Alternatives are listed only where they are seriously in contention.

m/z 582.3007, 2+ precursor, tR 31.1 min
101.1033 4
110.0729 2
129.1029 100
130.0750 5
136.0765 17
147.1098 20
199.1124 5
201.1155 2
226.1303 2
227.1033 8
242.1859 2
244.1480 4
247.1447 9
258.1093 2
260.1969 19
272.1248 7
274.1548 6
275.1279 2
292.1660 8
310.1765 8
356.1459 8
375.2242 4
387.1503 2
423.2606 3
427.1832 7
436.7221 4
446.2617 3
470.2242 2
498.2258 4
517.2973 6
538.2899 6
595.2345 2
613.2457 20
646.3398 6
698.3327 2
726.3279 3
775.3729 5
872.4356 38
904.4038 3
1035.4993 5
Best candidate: KYPEEAADLK
Reliability: near certain, 99%
PTMs: none | Monoisotopic mass: 1162.5870 Da | Mass error: -0.1 ppm | Matched intensity: 73% | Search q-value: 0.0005 | Stretches of unproven order: P3-E4, L9-K10
Fragment assignments:
129.1029  y1-H2O
872.4356  y8
613.2457  PEEAAD internal
260.1969  y2
136.0765  imm. Y
356.1459  PEE internal
292.1660  b2
272.1248  EAA internal
427.1832  PEEA internal
646.3398  y6
274.1548  b2-H2O
517.2973  y5
1035.4993  y9
375.2242  y3
436.7221  y8++
446.2617  y4
904.4038  b8
242.1859  y2-H2O
387.1503  EAAD internal
258.1093  AAD internal

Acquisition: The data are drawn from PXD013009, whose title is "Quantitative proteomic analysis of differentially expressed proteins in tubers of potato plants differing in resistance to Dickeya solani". The sample under study is from Solanum tuberosum. Recorded for this sample: material: tuber tissue. Protease: trypsin. Instrument used: Q Exactive.